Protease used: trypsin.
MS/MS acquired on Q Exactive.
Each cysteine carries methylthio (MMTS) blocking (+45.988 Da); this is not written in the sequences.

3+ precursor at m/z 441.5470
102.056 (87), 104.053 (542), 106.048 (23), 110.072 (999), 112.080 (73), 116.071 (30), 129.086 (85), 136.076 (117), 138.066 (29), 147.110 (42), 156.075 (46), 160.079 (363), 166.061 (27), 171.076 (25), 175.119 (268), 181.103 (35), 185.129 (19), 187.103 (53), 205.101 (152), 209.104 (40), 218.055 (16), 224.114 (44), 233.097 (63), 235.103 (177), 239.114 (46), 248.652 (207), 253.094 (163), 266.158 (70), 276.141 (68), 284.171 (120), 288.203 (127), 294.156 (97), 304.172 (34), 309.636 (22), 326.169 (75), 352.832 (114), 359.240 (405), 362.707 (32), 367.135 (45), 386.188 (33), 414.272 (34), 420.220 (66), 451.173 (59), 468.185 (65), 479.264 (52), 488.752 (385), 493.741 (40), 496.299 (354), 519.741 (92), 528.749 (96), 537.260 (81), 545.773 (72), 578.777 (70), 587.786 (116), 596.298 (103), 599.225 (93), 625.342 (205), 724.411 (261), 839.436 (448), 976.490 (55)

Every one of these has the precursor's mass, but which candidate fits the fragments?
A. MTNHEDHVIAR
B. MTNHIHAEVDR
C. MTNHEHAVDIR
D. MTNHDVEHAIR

Best fit: D
Matches among the b and y ions: 9 for A, 8 for B, 9 for C and 16 for D.

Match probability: 99%
Fragment annotation: imm. E at 102.056, imm. M at 104.053, imm. H at 110.072, y1 at 175.119, int. AI at 185.129, a2 at 205.101, int. HA at 209.104, b2 at 233.097, y4++ at 248.652, int. HD at 253.094, y2 at 288.203, y5-H2O++ at 304.172, y8+++ at 326.169, y3 at 359.240, y6++ at 362.707, int. NHD at 367.135, y7++ at 420.220, int. TNHD at 468.185, y8++ at 488.752, y4 at 496.299, y9-NH3++ at 537.260, y9++ at 545.773, y10-NH3++ at 587.786, y10++ at 596.298, b5 at 599.225, y5 at 625.342, y6 at 724.411, y7 at 839.436, y8 at 976.490